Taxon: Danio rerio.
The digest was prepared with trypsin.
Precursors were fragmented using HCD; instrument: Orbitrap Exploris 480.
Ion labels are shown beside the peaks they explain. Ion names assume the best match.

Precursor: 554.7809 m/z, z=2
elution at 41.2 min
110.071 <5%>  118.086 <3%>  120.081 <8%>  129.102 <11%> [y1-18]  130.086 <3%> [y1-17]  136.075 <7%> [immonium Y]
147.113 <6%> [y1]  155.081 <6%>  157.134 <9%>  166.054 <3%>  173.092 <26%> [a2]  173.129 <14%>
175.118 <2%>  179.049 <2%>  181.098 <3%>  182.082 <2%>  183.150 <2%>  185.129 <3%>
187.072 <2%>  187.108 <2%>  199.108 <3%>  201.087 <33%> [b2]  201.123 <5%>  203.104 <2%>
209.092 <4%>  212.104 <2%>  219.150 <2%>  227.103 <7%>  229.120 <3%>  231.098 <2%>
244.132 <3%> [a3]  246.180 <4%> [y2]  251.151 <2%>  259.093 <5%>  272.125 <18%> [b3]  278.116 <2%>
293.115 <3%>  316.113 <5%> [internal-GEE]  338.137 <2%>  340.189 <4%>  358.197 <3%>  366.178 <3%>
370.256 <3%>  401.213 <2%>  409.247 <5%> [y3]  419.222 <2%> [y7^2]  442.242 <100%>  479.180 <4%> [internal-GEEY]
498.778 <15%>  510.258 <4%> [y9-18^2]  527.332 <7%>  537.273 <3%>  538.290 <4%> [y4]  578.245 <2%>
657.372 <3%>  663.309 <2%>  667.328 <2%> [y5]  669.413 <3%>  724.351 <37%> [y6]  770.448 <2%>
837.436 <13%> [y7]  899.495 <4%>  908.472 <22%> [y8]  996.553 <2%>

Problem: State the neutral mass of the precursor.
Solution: Using (m/z − 1.00728) × 2, the mass is 1107.547 Da.

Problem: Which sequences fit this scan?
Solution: AEAIGEEYVK
Reliability: very strong, 99%

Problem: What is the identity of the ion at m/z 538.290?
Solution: The ion at m/z 538.290 is y4, corresponding to the last 4 residues (EYVK), charge 1+.